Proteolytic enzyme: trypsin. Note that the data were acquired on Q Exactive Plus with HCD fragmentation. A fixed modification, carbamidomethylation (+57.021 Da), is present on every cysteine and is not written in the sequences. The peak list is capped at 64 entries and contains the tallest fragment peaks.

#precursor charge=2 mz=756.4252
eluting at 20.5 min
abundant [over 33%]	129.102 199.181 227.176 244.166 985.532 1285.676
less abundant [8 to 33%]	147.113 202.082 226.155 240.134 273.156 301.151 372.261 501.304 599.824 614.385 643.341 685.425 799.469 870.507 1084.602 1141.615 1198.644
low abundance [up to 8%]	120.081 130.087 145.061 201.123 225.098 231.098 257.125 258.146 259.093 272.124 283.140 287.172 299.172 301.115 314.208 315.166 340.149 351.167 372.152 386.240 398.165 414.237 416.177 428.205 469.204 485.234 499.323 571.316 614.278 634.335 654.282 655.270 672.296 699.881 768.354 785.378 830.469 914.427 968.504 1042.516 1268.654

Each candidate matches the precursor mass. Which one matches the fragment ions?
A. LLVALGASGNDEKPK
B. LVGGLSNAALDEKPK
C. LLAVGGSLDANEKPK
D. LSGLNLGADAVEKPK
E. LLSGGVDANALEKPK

E, namely LLSGGVDANALEKPK.

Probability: 99%
Assigned peaks:
129.102	y1-H2O
130.087	y1-NH3
145.061	internal SG
147.113	y1
199.181	a2
201.123	internal LS
202.082	internal SGG
226.155	y2-H2O
227.176	b2
240.134	internal EK-H2O
244.166	y2
257.125	internal ANA
258.146	internal EK
272.124	internal GVD
299.172	internal NAL
301.115	internal DAN
301.151	internal SGGV
314.208	b3
315.166	internal LSGG
372.152	internal DANA
372.261	y3
501.304	y4
571.316	y11 2+
599.824	y12 2+
614.385	y5
634.335	y13-H2O 2+
643.341	y13 2+
685.425	y6
699.881	y14 2+
799.469	y7
870.507	y8
968.504	y9-NH3
985.532	y9
1084.602	y10
1141.615	y11
1198.644	y12
1268.654	y13-NH3
1285.676	y13